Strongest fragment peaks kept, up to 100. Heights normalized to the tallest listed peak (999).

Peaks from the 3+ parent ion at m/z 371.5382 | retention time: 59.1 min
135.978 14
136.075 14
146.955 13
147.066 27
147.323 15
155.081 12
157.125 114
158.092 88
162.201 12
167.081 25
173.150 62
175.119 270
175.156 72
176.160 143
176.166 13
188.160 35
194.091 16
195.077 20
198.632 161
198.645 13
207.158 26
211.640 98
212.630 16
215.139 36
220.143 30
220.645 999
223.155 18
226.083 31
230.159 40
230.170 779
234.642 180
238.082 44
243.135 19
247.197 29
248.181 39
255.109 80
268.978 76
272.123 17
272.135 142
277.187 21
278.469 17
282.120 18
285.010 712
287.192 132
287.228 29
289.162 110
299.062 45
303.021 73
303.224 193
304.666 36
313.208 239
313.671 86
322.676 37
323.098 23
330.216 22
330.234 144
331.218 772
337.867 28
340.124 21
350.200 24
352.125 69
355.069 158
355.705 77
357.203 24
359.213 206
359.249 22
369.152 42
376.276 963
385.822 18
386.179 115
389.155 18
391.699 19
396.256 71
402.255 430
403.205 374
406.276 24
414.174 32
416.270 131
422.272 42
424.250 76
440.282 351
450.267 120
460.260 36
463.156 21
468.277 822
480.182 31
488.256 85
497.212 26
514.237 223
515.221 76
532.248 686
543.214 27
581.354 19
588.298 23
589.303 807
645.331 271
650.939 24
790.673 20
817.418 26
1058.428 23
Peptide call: (+229.16)-THLENNR
Est. probability: 0.99
Formula: C43[13C]4H78N15[15N]O15 | Theoretical neutral mass: 1111.5937 Da | Backbone bonds with an ion: 6 of 6 | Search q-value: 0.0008 | Protein match: 26S proteasome non-ATPase regulatory subunit 2 (PSMD2, Q13200) | Protein's organism: Homo sapiens | Observed mass: 1111.593 Da | Stretches of unproven order: none
Peak assignments: 158.09 = y1-NH3, 175.12 = y1, 230.17 = cleaved tag, 234.64 = b2^2, 272.14 = y2-NH3, 289.16 = y2, 303.22 = a1, 331.22 = b1, 355.71 = b4^2, 386.18 = y3-NH3, 391.70 = y6^2, 403.21 = y3, 440.28 = a2, 450.27 = b2-H2O, 468.28 = b2, 514.24 = y4-H2O, 515.22 = y4-NH3, 532.25 = y4, 645.33 = y5

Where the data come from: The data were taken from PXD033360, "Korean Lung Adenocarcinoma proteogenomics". The biological material was derived from Homo sapiens. Sample conditions: material: lung tissue; clinical group: never-smoker lung adenocarcinoma without EGFR or ALK alteration; extract: tryptic peptides, high-pH reversed-phase fraction, global proteome; fraction: 23. The digestion used trypsin. Acquisition details: instrument Q Exactive, fragmentation HCD.